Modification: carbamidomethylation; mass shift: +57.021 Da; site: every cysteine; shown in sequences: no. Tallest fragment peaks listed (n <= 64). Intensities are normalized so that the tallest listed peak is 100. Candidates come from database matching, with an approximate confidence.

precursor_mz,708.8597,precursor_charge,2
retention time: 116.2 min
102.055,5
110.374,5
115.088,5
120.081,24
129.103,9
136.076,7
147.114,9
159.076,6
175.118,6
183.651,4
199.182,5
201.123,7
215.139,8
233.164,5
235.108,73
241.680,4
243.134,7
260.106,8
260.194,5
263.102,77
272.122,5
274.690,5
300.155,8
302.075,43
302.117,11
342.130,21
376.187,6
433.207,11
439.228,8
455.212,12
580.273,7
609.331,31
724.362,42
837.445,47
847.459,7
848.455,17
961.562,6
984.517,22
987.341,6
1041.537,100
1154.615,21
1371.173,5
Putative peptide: DFIGFIDAVYTR (very high)
Mods: none
Elemental formula: C67H97N15O19
Precursor error: -2.6 ppm
Share of listed intensity explained: 68%
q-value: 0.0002
Precursor neutral mass: 1415.705 Da
Order not shown by the fragments: D1-F2, A8-V9, Y10-T11
Annotation:
m/z 120.081: imm F
m/z 136.076: imm Y
m/z 175.118: y1
m/z 235.108: a2
m/z 263.102: b2
m/z 300.155: int. IDA
m/z 376.187: b3
m/z 433.207: b4
m/z 439.228: y3
m/z 580.273: b5
m/z 609.331: y5
m/z 724.362: y6
m/z 837.445: y7
m/z 984.517: y8
m/z 1041.537: y9
m/z 1154.615: y10

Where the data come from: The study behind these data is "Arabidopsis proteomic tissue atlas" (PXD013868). The specimen is from Arabidopsis thaliana. Sample details: strain: Columbia-0; genotype: wild type. Proteins were digested with trypsin. Peptides were fragmented with HCD and the spectra were recorded on Q Exactive HF.